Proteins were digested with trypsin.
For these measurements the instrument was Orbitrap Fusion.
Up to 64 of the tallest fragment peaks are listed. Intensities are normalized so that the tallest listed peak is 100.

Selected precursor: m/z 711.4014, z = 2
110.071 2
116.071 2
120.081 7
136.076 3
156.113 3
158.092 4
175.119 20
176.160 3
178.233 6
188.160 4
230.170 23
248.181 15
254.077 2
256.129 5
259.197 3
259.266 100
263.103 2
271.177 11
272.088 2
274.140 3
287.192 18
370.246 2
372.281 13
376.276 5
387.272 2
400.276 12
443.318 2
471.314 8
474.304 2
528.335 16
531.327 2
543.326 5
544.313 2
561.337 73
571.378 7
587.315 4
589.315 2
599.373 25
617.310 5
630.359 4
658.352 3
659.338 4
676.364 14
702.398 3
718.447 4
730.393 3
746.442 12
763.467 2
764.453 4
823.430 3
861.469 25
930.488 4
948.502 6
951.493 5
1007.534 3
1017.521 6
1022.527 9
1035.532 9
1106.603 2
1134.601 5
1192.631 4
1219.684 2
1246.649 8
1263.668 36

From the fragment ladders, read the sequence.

Charge 2+ and m/z 711.4014 put the neutral mass of the precursor at 1420.788 Da.

Beginning at water plus a proton (19.018), read the y ions from the C-terminus:
y1 175.119: +156.101 = R
y3 387.272: +212.153 = maybe L/I + V; order not shown
y4 474.304: +87.032 = S
y5 561.337: +87.033 = S
y6 676.364: +115.027 = possibly D
y7 823.430: +147.066 = F
y ion 951.493: +128.063 = maybe Q, or A + G; order not shown
y ion 1022.527: +71.034 = A
From the last y ion to the whole peptide (MH+): 399.27 = maybe A + V, or G + L/I, after taking off the terminal +229.16; order not shown

b ladder (N-terminus first), start = proton (1.007):
b1 287.192: +286.185 = G with the terminal +229.16
b2 400.276: +113.084 = L/I
b3 471.314: +71.038 = A
b4 528.335: +57.021 = G
b5 599.373: +71.038 = A
b6 746.442: +147.069 = F
b7 861.469: +115.027 = possibly D
b8 948.502: +87.033 = S
b9 1035.532: +87.030 = S
b10 1134.601: +99.069 = V
The last b ion falls 269.18 short of MH+ minus water, which corresponds to maybe L/I + R; order not shown

Across the two ladders, b 1134.601 to the complement of y 175.119: 113.08 = L/I

Combined: (tmt)-GLAGAF{115.027}SSVLR. These steps give only the mass of each gap. Mass does not tell L from I, so L stands for either.

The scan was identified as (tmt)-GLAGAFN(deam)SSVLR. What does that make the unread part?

115.027 Da is N(deam), whose residues add up to 115.027.
Whole peptide: calculated 1420.788 Da, measured 1420.788.

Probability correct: 0.99
Peak identities:
  561.34 y5
  861.47 b7
  599.37 b5
  230.17 cleaved tag
  175.12 y1
  287.19 b1
  528.34 b4
  676.36 y6
  372.28 a2
  400.28 b2
  746.44 b6
  271.18 y2-NH3
  1035.53 b9
  1022.53 y10
  471.31 b3
  571.38 a5
  120.08 imm. F
  948.50 b8
  1017.52 b9-H2O
  1134.60 b10
  951.49 y9
  256.13 internal-SSV-H2O
  543.33 y5-H2O
  718.45 a6
  659.34 y6-NH3
  158.09 y1-NH3
  930.49 b8-H2O
  658.35 y6-H2O
  259.20 a1
  702.40 parent-H2O++
  274.14 internal-SSV
  1007.53 a9
  823.43 y7
  443.32 a3
  1106.60 a10
  387.27 y3
  263.10 internal-FN(deam)
  544.31 y5-NH3
  474.30 y4
  370.25 y3-NH3